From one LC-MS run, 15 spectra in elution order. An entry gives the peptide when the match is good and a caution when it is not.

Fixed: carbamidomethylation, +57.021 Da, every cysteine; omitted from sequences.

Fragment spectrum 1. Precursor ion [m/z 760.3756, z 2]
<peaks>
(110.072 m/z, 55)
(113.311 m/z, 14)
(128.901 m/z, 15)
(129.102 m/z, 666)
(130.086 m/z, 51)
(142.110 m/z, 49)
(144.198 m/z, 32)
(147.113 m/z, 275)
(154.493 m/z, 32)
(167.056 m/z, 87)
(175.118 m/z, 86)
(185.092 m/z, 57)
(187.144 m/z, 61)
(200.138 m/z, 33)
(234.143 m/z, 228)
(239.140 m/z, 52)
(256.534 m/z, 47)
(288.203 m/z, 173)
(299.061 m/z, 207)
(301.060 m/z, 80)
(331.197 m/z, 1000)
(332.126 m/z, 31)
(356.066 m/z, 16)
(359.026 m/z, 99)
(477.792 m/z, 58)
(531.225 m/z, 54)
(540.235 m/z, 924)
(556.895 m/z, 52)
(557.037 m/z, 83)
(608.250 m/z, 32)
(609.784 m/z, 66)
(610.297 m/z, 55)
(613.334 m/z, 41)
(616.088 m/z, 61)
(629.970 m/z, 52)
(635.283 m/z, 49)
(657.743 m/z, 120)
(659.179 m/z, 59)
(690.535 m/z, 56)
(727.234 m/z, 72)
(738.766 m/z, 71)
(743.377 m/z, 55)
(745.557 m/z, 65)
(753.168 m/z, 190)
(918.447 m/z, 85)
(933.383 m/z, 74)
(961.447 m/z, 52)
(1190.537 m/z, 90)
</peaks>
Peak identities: y1 = 147.113; y2 = 234.143; y3 = 331.197; y9 = 918.447; b2 = 200.138; y1-H2O = 129.102; y1-NH3 = 130.086; b13-NH3 2+ = 635.283; int AME = 332.126
Best candidate: KAMEAASESANVPSK
ID confidence: 80%
Other possibilities: none in contention
Observed mass: 1518.737 Da

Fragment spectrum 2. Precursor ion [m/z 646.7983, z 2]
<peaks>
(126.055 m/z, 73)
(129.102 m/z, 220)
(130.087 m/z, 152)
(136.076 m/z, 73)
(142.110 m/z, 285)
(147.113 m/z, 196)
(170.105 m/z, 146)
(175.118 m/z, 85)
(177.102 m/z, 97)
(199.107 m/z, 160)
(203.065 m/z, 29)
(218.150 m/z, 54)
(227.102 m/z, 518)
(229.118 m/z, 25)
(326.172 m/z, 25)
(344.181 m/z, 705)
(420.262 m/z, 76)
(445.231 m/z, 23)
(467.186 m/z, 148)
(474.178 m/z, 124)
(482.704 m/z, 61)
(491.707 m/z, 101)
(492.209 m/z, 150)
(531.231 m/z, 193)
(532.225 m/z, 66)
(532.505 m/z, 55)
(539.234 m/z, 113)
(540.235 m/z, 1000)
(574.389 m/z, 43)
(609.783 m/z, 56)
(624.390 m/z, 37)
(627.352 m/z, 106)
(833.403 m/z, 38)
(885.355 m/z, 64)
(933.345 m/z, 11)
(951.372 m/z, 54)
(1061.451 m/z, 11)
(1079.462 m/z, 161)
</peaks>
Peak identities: no assignments
Best candidate: no confident match
Observed mass: 1291.582 Da

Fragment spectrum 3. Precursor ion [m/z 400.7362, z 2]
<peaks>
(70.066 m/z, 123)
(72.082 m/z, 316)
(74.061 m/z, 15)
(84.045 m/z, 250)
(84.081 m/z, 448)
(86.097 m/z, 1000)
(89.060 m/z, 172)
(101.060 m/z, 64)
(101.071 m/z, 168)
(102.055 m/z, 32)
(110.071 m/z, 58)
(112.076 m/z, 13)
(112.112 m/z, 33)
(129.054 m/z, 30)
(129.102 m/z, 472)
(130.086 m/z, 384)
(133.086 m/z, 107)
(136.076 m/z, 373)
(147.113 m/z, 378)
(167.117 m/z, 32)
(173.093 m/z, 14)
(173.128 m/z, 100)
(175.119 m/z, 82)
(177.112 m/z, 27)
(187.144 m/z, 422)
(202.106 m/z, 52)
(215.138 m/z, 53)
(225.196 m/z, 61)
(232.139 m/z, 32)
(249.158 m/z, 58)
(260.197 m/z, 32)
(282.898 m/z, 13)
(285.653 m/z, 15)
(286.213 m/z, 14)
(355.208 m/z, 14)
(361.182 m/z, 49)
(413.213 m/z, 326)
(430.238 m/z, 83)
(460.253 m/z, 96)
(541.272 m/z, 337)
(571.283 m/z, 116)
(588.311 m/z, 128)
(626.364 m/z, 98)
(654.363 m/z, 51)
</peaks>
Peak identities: no assignments
Best candidate: none found
Observed mass: 799.458 Da

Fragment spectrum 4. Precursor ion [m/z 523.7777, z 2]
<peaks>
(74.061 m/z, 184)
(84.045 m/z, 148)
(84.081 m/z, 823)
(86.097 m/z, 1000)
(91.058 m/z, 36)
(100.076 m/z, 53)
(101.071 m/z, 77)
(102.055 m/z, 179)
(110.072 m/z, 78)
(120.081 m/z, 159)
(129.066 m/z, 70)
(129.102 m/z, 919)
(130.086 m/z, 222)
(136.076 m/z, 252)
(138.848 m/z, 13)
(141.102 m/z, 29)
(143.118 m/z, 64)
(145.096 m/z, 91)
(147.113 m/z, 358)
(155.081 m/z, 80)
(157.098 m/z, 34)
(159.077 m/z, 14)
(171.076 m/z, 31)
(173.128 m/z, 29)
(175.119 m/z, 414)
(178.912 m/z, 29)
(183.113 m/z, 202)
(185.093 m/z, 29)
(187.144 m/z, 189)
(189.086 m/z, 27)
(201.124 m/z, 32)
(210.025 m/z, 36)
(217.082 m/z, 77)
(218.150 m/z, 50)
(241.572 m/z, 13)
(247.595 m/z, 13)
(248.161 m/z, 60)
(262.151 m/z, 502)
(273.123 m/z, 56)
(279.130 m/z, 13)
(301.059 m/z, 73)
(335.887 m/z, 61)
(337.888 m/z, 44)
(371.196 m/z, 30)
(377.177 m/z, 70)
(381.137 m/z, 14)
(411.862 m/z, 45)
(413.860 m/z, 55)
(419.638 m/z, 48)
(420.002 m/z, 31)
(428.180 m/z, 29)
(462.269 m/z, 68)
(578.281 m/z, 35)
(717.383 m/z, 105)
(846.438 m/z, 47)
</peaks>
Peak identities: no assignments
Best candidate: unassigned
Observed mass: 1045.541 Da

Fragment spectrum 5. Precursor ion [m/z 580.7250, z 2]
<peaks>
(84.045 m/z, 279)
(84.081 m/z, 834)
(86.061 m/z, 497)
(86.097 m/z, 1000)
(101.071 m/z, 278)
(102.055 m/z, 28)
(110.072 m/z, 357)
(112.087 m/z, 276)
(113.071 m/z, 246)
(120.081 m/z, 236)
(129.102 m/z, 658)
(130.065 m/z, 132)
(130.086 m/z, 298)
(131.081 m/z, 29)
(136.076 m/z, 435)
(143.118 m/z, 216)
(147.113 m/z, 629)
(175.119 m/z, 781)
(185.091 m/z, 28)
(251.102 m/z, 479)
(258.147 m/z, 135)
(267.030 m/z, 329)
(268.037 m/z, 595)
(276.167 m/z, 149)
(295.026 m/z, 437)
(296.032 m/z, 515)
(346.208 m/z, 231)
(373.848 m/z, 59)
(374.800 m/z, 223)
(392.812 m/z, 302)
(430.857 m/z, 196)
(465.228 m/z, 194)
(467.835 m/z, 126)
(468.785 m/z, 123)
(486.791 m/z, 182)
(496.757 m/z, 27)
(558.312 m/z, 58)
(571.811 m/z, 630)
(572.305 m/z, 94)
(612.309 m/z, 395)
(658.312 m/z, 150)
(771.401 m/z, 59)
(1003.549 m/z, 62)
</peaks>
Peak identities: no assignments
Best candidate: no confident match
Observed mass: 1159.435 Da

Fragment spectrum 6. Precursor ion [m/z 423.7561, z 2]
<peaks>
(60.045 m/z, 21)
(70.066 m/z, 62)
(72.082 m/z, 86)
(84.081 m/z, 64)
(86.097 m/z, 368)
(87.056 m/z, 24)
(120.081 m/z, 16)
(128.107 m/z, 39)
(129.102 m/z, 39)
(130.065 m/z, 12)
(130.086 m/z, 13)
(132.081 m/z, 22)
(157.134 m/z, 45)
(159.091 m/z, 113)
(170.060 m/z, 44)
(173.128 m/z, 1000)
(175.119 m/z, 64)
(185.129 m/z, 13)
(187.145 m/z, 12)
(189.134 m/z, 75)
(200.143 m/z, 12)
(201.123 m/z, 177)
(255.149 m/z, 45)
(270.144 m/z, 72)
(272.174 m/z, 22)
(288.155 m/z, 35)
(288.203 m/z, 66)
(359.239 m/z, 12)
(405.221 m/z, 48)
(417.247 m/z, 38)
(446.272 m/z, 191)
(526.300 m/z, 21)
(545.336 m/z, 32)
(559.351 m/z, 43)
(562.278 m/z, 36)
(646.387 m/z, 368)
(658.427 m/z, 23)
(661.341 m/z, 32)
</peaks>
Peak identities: no assignments
Best candidate: unknown
Observed mass: 845.498 Da

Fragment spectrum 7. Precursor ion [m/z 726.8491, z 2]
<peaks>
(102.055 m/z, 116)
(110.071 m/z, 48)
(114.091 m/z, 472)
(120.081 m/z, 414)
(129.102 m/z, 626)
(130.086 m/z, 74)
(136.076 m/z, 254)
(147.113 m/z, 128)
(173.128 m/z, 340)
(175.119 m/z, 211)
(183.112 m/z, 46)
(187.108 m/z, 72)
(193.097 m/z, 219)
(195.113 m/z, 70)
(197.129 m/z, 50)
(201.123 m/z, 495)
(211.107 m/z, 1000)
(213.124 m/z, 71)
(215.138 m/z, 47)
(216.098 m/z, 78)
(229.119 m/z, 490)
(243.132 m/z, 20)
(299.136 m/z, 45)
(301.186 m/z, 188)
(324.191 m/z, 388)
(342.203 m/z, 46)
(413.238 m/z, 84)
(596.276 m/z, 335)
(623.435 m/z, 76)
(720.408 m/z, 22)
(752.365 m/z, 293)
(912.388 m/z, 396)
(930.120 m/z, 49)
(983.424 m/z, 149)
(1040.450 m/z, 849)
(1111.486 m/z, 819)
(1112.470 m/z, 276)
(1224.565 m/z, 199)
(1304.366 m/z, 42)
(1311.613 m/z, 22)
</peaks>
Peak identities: y1 = 147.113; y8 = 1040.450; y9 = 1111.486; y10 = 1224.565; b2 = 229.119; b3 = 342.203; b4 = 413.238; y1-H2O = 129.102; y1-NH3 = 130.086; b2-H2O = 211.107; b3-H2O = 324.191; a2 = 201.123; int EI-CO = 215.138; int EI = 243.132; imm. E = 102.055
Best candidate: VEIAM[+15.9949]EVLEEM[+15.9949]K
ID confidence: 25%
Other possibilities: none in contention
Observed mass: 1451.684 Da

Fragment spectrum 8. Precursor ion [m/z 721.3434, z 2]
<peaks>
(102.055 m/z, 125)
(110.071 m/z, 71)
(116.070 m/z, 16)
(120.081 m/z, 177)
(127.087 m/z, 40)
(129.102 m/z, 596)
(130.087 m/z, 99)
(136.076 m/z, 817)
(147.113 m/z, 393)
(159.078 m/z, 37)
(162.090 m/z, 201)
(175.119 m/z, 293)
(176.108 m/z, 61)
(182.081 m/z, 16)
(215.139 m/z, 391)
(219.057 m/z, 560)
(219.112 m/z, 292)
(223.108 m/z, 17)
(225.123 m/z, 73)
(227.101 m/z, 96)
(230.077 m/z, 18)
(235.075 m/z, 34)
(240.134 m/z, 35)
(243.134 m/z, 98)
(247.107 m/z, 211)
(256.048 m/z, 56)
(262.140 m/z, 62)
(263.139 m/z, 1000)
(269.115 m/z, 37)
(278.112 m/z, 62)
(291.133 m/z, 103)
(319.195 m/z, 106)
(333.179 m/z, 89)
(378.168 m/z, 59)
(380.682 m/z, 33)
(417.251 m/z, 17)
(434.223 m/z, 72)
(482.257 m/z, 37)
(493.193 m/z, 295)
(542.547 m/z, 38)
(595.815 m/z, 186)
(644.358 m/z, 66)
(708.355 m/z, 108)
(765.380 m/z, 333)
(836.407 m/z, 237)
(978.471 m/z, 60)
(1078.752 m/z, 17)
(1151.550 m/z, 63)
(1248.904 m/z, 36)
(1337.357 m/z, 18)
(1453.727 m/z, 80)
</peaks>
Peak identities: no assignments
Best candidate: no confident match
Observed mass: 1440.672 Da

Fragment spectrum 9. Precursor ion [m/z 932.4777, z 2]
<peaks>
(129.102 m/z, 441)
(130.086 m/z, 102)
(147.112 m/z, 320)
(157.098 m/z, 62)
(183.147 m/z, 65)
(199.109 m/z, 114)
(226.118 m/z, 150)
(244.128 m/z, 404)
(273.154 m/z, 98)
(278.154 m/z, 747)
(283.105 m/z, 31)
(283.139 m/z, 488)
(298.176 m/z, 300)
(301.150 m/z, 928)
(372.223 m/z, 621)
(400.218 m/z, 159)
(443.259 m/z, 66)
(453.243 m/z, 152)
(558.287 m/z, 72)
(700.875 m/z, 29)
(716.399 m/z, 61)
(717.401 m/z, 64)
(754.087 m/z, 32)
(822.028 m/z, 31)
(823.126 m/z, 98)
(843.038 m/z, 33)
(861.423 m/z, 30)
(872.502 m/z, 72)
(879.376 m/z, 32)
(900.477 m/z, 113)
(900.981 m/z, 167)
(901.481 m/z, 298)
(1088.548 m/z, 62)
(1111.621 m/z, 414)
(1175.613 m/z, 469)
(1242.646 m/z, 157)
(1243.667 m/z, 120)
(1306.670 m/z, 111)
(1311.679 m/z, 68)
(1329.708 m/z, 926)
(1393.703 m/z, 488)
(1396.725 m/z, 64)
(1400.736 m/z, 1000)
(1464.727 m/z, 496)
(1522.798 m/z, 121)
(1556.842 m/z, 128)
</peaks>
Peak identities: y1 = 147.112; y2 = 278.154; y6 = 716.399; y7 = 872.502; y10 = 1175.613; y11 = 1306.670; y12 = 1393.703; y13 = 1464.727; b3 = 244.128; b4 = 301.150; b5 = 400.218; b7 = 558.287; y1-H2O = 129.102; y1-NH3 = 130.086; y10-CH4SO = 1111.621; y12-CH4SO = 1329.708; y13-CH4SO = 1400.736; b3-H2O = 226.118; b4-H2O = 283.139; b6-H2O = 453.243; b16-CH4SO = 1522.798; a4 = 273.154; a5 = 372.223; precursor-CH4SO 2+ = 900.477; int GV = 157.098; precursor-CH4SO 2+ isotope = 900.981; precursor-CH4SO 2+ 2nd isotope = 901.481
Best candidate: SGVGVASMGVM[+15.9949]RPELVMK
ID confidence: 95%
Other possibilities: none in contention
Calculated monoisotopic mass: 1862.9416 Da
Precursor error: -0.4 ppm
Bonds covered: 10 of 17
Observed mass: 1862.941 Da

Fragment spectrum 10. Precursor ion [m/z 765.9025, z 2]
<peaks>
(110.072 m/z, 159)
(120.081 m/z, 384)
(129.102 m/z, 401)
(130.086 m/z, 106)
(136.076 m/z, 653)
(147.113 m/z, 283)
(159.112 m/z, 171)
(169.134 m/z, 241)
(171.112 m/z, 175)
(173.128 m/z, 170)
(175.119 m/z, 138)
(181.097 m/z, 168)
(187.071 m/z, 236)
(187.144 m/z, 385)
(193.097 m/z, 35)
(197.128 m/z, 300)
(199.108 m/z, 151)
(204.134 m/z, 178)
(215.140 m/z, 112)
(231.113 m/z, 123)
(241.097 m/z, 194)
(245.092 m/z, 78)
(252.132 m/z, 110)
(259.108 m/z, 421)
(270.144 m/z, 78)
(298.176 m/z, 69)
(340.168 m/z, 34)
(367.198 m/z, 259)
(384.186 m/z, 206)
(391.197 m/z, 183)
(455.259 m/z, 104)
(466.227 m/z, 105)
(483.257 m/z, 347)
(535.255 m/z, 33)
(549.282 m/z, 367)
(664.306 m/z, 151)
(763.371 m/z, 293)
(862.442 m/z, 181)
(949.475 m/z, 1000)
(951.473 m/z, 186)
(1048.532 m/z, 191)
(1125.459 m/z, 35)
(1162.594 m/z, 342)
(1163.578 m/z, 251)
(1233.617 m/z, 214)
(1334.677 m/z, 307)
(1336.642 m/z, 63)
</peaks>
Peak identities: no assignments
Best candidate: not identified
Observed mass: 1529.790 Da

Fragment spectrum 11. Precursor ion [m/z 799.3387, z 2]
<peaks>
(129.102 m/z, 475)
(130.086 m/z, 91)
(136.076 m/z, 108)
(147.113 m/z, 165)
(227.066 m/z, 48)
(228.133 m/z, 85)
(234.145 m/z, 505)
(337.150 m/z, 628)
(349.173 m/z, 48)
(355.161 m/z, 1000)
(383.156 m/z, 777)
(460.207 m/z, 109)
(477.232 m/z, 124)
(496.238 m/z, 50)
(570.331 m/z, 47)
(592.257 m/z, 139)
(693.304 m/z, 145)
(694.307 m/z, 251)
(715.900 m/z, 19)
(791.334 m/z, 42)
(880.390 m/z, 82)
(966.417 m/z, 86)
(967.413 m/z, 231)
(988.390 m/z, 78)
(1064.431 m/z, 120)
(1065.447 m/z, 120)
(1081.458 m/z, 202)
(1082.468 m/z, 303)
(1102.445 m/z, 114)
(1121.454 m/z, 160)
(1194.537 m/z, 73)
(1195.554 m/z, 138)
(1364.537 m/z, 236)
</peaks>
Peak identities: no assignments
Best candidate: no reliable match
Observed mass: 1596.663 Da

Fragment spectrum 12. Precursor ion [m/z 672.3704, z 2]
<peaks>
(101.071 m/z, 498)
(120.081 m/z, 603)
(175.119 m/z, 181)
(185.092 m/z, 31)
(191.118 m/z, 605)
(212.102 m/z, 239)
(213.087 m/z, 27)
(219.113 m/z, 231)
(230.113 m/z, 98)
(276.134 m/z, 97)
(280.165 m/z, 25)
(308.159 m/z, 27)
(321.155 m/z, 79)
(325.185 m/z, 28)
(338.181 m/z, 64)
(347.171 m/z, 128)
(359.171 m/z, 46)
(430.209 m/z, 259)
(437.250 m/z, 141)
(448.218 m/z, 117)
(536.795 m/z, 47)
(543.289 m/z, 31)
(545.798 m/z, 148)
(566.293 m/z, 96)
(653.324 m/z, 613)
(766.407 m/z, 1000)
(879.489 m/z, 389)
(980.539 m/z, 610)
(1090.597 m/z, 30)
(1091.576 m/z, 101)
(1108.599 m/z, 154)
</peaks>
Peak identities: no assignments
Best candidate: no reliable match
Observed mass: 1342.726 Da

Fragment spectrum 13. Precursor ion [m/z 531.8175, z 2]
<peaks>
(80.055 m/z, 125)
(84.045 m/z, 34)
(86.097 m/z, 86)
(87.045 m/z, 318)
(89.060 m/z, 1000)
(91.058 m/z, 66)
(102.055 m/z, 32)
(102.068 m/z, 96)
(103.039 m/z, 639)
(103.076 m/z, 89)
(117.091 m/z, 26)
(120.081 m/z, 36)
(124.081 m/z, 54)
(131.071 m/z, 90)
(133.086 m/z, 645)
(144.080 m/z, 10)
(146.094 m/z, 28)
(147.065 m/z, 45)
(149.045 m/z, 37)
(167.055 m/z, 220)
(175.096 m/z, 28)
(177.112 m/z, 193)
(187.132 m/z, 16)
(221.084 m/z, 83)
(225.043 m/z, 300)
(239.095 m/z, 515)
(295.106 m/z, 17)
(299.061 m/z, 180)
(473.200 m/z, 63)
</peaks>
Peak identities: no assignments
Best candidate: no reliable match
Observed mass: 1061.620 Da

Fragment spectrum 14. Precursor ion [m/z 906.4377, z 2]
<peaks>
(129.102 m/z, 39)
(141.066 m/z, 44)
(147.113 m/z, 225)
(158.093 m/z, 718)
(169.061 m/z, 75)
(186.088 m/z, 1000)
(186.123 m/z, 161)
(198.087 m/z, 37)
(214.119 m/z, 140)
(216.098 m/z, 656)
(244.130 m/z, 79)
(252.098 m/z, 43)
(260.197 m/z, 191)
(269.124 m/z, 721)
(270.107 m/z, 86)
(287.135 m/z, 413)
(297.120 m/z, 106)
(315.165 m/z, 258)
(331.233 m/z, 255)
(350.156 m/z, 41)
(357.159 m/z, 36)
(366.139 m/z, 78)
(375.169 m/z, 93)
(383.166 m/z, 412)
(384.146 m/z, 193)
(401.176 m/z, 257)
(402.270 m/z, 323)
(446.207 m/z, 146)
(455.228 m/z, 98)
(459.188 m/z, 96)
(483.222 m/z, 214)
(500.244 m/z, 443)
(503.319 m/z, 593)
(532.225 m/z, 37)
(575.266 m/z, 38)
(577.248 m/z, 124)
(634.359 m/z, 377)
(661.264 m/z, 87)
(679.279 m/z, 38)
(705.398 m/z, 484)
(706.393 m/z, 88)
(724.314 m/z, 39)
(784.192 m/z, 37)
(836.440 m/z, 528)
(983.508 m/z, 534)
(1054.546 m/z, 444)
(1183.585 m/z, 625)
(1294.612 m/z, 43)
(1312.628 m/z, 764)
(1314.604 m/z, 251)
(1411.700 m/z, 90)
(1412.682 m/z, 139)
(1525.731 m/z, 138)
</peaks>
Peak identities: y1 = 147.113; y2 = 260.197; y3 = 331.233; y4 = 402.270; y5 = 503.319; y6 = 634.359; y7 = 705.398; y8 = 836.440; y9 = 983.508; y10 = 1054.546; y11 = 1183.585; y12 = 1312.628; y13 = 1411.700; y14 = 1525.731; b2 = 186.088; b3 = 287.135; b4 = 401.176; b5 = 500.244; y1-H2O = 129.102; y12-H2O = 1294.612; b2-NH3 = 169.061; b3-H2O = 269.124; b3-NH3 = 270.107; b4-H2O = 383.166; b4-NH3 = 384.146; b5-NH3 = 483.222; a2 = 158.093; int NV-CO = 186.123; int TN-H2O = 198.087; int NV = 214.119; int TN = 216.098; int TAA = 244.130; int TNV = 315.165; int AFM = 350.156; int AMTA = 375.169
Best candidate: NATNVEEAFMAMTAAIK
ID confidence: 99%
Other possibilities: none in contention
Calculated monoisotopic mass: 1810.8594 Da
Precursor error: +0.8 ppm
Bonds covered: 15 of 16
Observed mass: 1810.861 Da

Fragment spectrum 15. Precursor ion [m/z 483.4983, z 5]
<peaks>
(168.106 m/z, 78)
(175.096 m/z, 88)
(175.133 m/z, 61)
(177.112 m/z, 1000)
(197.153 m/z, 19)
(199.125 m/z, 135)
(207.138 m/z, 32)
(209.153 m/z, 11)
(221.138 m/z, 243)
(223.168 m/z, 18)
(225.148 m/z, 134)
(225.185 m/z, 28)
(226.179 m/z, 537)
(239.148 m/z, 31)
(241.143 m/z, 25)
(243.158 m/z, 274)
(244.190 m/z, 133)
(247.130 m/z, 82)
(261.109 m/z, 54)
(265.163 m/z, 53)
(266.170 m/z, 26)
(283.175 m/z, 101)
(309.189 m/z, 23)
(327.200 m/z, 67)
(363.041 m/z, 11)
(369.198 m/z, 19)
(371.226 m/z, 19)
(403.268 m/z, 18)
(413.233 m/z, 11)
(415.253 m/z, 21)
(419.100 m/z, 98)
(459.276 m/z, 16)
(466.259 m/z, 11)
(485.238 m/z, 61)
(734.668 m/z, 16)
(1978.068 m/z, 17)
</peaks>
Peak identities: no assignments
Best candidate: none found
Observed mass: 2412.455 Da

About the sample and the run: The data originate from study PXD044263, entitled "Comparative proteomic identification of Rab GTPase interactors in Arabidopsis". Organism: Arabidopsis thaliana. Sample details: strain: Col-0; material: roots; treatment: naphthyl acetic acid; dose: 5 µM; time: 3 days after treatment (17 days growth); medium: 0.3x Murashige and Skoog, 1% sucrose, liquid; extract: anti-GFP co-immunoprecipitation of crosslinked microsomes. Protein digestion was performed with trypsin. MS instrument: Q Exactive.